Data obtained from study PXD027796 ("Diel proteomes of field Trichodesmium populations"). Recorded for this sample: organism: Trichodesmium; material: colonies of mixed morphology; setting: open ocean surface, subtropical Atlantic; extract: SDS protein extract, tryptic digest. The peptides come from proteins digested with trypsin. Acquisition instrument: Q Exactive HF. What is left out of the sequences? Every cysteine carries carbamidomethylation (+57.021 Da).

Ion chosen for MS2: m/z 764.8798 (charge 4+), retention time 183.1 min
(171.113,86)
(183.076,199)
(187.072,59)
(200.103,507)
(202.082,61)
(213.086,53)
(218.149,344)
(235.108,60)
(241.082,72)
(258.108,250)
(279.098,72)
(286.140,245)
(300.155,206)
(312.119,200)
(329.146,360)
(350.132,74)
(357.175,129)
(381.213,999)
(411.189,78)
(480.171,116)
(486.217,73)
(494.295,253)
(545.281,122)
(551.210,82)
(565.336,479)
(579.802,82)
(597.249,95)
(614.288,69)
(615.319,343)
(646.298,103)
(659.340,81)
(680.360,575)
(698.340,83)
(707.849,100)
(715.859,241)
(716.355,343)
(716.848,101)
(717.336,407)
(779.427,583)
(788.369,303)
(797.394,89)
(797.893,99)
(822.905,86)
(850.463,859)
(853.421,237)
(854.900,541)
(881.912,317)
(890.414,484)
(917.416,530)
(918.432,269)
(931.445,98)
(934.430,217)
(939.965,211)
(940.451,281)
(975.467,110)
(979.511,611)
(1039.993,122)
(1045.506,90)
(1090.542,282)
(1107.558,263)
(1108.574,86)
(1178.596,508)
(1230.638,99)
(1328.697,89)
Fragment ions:
218.149  y2
381.213  y3
494.295  y4
565.336  y5
680.360  y6
779.427  y7
850.463  y8
979.511  y9
1107.558  y10
1178.596  y11
646.298  b6
717.336  b7
788.369  b8
917.416  b9
1045.506  b10
579.802  b11++
615.319  b12++
715.859  b14++
797.394  b15++
854.900  b16++
890.414  b17++
939.965  b18++
975.467  b19++
1090.542  y10-NH3
545.281  y10-H2O++
881.912  b17-NH3++
931.445  b18-NH3++
171.113  internal AV
187.072  internal DA
200.103  internal AQ
202.082  internal SN
235.108  internal YA
258.108  internal QE
279.098  internal YD
286.140  internal DAV
300.155  internal EAV
329.146  internal AQE
350.132  internal YDA
357.175  internal DAVA
480.171  internal SNYD
716.355  b14++ isotope
797.893  b15++ isotope
Proposed sequence: AAARM(ox)EAAEKLASNYDAVAQEAVDAIYAK 0.99
Mods: oxidation on M5 | Molecular formula: C131H210N36O46S | Precursor error: -0.6 ppm